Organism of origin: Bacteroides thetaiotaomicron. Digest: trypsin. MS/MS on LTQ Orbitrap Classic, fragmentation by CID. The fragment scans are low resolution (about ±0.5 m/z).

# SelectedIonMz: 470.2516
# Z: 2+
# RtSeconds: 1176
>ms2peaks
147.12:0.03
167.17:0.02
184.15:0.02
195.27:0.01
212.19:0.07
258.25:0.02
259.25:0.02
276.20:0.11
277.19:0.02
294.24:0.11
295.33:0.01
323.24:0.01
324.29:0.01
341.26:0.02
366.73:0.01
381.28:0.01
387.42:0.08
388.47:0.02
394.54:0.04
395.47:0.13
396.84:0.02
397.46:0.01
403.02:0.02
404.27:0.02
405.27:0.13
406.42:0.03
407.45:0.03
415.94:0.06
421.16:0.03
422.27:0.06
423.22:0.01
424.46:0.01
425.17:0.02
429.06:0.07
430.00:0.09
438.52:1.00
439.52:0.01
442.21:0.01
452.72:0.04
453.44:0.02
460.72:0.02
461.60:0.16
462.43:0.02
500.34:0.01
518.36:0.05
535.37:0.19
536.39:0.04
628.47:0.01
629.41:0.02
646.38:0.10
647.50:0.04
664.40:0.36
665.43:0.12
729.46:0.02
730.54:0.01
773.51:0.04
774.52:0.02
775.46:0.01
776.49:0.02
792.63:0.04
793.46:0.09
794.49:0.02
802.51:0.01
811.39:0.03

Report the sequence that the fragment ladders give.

A precursor at m/z 470.2516 with charge 2+ means a neutral mass of 938.489 Da.

y ions read from the C-terminal end; the starting point is water plus a proton (19.018):
y1 147.12: +128.10 = K/Q
y2 294.24: +147.12 = F
y3 422.27: +128.03 = K/Q
y4 535.37: +113.10 = L/I
y5 664.40: +129.03 = E
y6 792.63: +128.23 = K/Q
What remains between the final y ion and the whole peptide (MH+)? 146.87 = a gap consistent with F, or M(+15.99)

We read the b series from the N-terminus, starting from a proton (1.007):
b2 276.20: +275.19 = a gap (could be F + K/Q, or K/Q + M(+15.99), in either order)
b3 405.27: +129.07 = E
b5 646.38: +241.11 = a gap (could be K/Q + L/I, in either order)
b6 793.46: +147.08 = F
Step from the final b ion to the whole peptide (MH+ - H2O): 128.03 = K/Q

These singly charged ions give only part of the sequence: [146.87 Da](K/Q)EL(K/Q)F(K/Q). L stands for leucine or isoleucine, which have the same mass.

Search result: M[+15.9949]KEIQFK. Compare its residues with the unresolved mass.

M[+15.9949] weighs 147.035, for the gap of 146.87.
Calculated mass 938.490 Da; observed 938.489 Da.

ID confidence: 99%
Peak labels:
147.12  y1
294.24  y2
422.27  y3
535.37  y4
664.40  y5
792.63  y6
276.20  b2
405.27  b3
646.38  b5
793.46  b6
404.27  y3-H2O
258.25  b2-H2O
629.41  b5-NH3
461.60  parent-H2O++
406.42  b3 iso1
423.22  y3 iso1
536.39  y4 iso1
647.50  b5 iso1
665.43  y5 iso1
794.49  b6 iso1